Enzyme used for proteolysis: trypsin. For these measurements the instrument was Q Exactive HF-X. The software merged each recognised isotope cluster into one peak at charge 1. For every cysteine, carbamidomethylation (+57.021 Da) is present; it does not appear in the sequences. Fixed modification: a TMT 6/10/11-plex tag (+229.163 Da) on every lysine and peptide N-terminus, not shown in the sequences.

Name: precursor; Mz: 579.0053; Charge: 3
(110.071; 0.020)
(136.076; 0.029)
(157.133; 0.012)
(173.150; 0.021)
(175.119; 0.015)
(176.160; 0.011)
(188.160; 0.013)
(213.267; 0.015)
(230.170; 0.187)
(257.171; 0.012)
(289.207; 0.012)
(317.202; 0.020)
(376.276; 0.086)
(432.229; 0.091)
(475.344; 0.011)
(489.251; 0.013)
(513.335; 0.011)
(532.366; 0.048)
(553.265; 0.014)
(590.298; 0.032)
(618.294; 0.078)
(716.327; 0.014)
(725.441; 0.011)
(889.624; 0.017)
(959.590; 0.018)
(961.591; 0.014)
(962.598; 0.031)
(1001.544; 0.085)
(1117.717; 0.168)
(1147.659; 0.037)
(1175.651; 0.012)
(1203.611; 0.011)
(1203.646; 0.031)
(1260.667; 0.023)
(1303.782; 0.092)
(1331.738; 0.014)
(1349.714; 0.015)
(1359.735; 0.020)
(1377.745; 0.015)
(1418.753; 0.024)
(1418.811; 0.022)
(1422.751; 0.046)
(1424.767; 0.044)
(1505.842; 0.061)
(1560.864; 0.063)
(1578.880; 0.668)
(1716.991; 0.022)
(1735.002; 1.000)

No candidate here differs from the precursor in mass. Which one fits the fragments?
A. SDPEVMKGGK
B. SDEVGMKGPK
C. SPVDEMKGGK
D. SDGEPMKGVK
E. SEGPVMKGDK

It is D, SDGEPMKGVK.

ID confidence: 0.99
Peak annotations: 230.170 whole tag, 289.207 a1, 317.202 b1, 376.276 y1, 432.229 b2, 475.344 y2, 489.251 b3, 532.366 y3, 590.298 a4, 618.294 b4, 889.624 y4, 1117.717 y6, 1175.651 a7, 1203.646 b7, 1260.667 b8, 1303.782 y8, 1331.738 a9, 1359.735 b9, 1418.811 y9, 1735.002 precursor